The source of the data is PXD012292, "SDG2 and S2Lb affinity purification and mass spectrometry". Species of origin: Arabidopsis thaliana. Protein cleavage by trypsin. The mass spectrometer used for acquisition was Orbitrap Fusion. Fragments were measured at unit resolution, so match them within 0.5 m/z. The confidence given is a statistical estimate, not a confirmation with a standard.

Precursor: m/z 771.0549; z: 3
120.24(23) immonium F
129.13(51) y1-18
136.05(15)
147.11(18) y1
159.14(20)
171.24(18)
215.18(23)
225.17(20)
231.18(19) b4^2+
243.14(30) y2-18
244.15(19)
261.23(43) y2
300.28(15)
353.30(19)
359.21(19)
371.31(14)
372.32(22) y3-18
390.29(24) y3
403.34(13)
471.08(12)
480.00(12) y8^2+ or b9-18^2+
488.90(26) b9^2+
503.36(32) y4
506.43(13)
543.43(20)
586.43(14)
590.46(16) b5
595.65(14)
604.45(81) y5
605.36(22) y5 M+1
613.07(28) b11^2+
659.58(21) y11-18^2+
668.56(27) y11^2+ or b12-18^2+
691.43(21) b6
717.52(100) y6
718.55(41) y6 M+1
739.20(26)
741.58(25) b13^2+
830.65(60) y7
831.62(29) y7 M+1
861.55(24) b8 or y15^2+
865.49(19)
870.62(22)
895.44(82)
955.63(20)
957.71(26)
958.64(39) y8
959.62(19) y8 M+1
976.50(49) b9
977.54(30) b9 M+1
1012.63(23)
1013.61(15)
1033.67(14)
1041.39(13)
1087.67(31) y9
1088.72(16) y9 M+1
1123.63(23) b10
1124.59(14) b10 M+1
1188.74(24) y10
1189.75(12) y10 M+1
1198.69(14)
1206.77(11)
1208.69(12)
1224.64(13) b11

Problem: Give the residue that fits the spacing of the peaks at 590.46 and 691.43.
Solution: Between the peaks lies a gap of 100.97, matching threonine (T), for which the residue mass is 101.05.

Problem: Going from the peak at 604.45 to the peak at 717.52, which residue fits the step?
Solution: Spacing 113.07 -> leucine or isoleucine (L/I), residue mass 113.08.

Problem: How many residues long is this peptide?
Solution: Residues: 20.

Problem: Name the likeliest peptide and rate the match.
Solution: KM(ox)ANETGLDFTEQIITLENK [0.99]

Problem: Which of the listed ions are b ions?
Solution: b4, b5, b6, b9, b10, b11 and b13.

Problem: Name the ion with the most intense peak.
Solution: Identity of m/z 717.52: y6 - the last 6 residues (ITLENK), charge 1+.

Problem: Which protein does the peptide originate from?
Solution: Acetyl-coenzyme A carboxylase carboxyl transferase subunit alpha, chloroplastic (CAC3, Q9LD43), residues 116 to 135; the same sequence is also encoded elsewhere (other genes: 1).